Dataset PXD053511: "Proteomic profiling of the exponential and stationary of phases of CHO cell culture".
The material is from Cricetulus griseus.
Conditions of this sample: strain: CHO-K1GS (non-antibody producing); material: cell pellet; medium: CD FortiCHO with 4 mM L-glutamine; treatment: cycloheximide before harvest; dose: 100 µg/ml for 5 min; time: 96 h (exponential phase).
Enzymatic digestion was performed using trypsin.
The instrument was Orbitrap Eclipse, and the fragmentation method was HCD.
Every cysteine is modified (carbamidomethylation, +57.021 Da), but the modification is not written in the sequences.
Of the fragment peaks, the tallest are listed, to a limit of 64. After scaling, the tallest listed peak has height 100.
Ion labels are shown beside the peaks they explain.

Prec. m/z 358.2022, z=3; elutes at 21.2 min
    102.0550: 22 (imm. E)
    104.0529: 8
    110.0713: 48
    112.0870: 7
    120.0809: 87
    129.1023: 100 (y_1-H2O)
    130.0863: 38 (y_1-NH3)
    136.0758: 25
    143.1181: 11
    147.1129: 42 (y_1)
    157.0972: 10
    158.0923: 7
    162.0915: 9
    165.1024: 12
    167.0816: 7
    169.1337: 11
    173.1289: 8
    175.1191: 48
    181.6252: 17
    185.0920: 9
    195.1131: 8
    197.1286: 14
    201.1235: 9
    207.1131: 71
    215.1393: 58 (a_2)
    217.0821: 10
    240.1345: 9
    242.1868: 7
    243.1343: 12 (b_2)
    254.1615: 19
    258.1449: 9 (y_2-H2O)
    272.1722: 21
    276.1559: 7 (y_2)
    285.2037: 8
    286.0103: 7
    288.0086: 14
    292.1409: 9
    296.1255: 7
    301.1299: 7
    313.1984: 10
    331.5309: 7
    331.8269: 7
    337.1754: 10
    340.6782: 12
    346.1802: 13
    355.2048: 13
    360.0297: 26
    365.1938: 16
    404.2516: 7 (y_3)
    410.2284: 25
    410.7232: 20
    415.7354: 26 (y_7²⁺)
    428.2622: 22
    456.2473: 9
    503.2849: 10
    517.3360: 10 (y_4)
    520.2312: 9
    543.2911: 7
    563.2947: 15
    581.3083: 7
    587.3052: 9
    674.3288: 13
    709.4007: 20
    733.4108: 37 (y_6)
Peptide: LEPSELKEK [secure, 99%]
PTMs: none
Elemental formula: C47H81N11O17
Precursor mass error: +3.3 ppm
Bonds covered: 6 of 8
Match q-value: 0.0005
Precursor neutral mass: 1071.585 Da
Order taken from the database: L1-E2, S4-E5